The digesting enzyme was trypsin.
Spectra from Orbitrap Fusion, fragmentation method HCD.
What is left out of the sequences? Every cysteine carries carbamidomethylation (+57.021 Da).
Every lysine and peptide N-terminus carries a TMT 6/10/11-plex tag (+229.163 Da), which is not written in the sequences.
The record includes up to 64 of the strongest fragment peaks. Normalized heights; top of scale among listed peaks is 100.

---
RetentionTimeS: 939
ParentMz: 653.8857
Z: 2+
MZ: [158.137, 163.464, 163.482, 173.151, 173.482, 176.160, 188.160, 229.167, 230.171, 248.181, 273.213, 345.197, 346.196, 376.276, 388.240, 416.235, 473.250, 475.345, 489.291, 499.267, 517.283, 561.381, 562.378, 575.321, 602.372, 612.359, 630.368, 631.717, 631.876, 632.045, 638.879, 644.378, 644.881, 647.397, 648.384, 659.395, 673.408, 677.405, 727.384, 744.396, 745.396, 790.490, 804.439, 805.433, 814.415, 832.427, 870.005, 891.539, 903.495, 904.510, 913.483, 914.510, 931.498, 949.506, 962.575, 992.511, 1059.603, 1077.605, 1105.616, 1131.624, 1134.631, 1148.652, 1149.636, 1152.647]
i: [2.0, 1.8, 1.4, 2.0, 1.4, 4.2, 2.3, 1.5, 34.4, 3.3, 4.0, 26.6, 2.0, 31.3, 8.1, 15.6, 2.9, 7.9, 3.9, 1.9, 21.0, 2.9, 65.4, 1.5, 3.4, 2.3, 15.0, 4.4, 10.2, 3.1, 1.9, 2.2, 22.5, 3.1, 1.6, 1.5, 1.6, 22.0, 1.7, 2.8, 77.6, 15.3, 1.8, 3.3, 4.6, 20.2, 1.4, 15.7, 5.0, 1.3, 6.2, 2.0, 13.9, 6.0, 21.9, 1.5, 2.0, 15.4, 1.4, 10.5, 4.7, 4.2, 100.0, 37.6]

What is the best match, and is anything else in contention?
DATLN(deam)SVK (99%)

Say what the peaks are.
230.171 is tag ion; 345.197 is b1; 376.276 is y1; 388.240 is a2; 416.235 is b2; 475.345 is y2; 489.291 is a3; 499.267 is b3-H2O; 517.283 is b3; 562.378 is y3; 602.372 is a4; 612.359 is b4-H2O; 630.368 is b4; 644.881 is p-H2O^2; 659.395 is y4-H2O; 677.405 is y4; 727.384 is b5-H2O; 745.396 is b5; 790.490 is y5; 814.415 is b6-H2O; 832.427 is b6; 891.539 is y6; 903.495 is a7; 913.483 is b7-H2O; 931.498 is b7; 962.575 is y7